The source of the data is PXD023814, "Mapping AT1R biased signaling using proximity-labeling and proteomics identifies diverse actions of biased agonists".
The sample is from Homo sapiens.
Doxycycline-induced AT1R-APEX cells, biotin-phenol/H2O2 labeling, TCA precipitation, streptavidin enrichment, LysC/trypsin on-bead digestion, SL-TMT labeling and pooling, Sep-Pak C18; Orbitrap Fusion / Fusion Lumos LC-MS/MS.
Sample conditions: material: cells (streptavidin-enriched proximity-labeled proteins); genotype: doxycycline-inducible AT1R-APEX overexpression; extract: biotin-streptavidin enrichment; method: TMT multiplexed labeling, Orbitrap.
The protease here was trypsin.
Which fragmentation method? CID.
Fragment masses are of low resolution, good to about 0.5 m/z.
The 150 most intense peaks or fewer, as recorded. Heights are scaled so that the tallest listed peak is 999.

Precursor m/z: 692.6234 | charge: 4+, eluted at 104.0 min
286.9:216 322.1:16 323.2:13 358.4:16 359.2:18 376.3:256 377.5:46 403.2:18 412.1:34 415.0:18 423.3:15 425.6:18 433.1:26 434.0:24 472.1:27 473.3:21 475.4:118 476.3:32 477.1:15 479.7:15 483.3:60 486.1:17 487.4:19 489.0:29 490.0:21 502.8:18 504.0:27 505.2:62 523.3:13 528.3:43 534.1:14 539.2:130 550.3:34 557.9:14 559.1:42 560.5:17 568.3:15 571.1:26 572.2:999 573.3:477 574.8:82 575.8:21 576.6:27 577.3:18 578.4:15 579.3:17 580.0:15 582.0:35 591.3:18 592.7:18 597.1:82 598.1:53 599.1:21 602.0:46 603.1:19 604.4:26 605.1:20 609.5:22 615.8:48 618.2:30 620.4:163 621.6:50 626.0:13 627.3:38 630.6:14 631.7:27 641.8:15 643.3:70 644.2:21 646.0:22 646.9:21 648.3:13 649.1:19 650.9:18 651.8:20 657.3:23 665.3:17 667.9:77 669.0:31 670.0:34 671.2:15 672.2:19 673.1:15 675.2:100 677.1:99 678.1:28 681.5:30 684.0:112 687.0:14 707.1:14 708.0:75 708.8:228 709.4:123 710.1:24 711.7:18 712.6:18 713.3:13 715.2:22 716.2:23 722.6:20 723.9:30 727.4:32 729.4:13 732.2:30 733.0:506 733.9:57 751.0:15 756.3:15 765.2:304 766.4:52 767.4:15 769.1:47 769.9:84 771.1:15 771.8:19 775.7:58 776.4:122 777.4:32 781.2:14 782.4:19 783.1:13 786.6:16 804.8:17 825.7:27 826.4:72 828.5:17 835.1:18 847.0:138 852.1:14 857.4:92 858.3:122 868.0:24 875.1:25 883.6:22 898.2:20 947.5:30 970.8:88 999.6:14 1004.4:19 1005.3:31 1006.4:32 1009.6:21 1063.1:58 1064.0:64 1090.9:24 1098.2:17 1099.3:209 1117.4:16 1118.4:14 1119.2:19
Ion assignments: 376.3 is y1 +K[TMT6plex], 475.4 is y2 +V, 572.2 is y3 +P, 286.9 is y3 2+, 539.2 is y8 2+, 620.4 is y9 2+ +Y, 677.1 is y10 2+ +L, 708.8 is b11 2+, 765.2 is b12 2+ +L, 970.8 is b15 2+ +YPE[Cation:Na], 857.4 is b6-H2O, 476.3 is y2 isotope, 573.3 is y3 isotope
Matches:
  [TMT6plex]-DGTVLC[Carbamidomethyl]ELINALYPEGQAPVK[TMT6plex] with a sodium ion in place of a proton (+21.982 Da) (unlocalised) [very likely, 90%]
Taxon: Homo sapiens